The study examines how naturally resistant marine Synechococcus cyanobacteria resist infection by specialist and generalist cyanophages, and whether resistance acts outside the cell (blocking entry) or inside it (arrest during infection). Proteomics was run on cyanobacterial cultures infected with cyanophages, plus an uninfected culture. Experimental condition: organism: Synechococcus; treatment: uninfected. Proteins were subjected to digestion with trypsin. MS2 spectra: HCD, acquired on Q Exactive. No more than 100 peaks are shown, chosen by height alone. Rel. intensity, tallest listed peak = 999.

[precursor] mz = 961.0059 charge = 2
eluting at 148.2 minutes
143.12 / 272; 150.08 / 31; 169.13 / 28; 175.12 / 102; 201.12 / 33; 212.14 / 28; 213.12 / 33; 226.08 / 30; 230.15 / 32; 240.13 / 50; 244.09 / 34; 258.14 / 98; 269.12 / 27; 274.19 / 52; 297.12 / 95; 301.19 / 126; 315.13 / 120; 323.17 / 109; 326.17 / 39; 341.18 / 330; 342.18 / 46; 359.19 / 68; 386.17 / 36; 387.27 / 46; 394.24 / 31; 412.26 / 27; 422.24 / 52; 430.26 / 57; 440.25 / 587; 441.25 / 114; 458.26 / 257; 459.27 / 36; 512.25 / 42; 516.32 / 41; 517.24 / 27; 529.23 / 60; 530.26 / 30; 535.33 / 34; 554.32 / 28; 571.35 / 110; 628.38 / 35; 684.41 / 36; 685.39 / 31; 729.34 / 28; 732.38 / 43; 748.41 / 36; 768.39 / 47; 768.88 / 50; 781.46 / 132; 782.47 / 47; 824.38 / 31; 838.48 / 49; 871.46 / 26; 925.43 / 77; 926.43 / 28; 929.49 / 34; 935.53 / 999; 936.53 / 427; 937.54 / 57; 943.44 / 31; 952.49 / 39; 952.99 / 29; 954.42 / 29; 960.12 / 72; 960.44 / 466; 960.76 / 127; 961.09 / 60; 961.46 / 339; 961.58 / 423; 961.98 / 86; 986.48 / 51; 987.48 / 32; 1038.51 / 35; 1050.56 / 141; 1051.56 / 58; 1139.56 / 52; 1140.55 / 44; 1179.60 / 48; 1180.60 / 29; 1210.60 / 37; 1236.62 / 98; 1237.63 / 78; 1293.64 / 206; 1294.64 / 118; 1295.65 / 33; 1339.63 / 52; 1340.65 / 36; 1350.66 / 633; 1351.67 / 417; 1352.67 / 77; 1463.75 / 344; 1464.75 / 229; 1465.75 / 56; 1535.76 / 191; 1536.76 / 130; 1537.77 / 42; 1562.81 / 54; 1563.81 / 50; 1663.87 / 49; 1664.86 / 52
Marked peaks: 175.12 is y1, 274.19 is y2, 387.27 is y3, 516.32 is y4, 684.41 is y6, 781.46 is y7, 838.48 is y8, 935.53 is y9, 1050.56 is y10, 1179.60 is y11, 1236.62 is y12, 1293.64 is y13, 1350.66 is y14, 1463.75 is y15, 732.38 is y15 2+, 1562.81 is y16, 1663.87 is y17, 258.14 is b2, 359.19 is b3, 458.26 is b4, 571.35 is b5, 986.48 is b10, 240.13 is b2-H2O, 341.18 is b3-H2O, 440.25 is b4-H2O, 143.12 is a1, 230.15 is a2, 430.26 is a4, 952.49 is prec-NH3 2+, 201.12 is internal TV, 226.08 is internal GGE-H2O, 244.09 is internal GGE, 323.17 is internal GPPA, 342.18 is b3-H2O isotope, 441.25 is b4-H2O isotope, 459.27 is b4 isotope, 936.53 is y9 isotope, 937.54 is y9 2nd isotope, 952.99 is prec-NH3 2+ isotope, 987.48 is b10 isotope, 1051.56 is y10 isotope, 1180.60 is y11 isotope, 1237.63 is y12 isotope, 1294.64 is y13 isotope, 1295.65 is y13 2nd isotope, 1351.67 is y14 isotope, 1352.67 is y14 2nd isotope, 1464.75 is y15 isotope, 1465.75 is y15 2nd isotope, 1563.81 is y16 isotope, 1664.86 is y17 isotope
Putative IDs: {"[+57.0215]-LSTVLGGGEDPGPPAEIVR": 0.65, "anything else": 0.35}
Precursor neutral mass: 1919.997 Da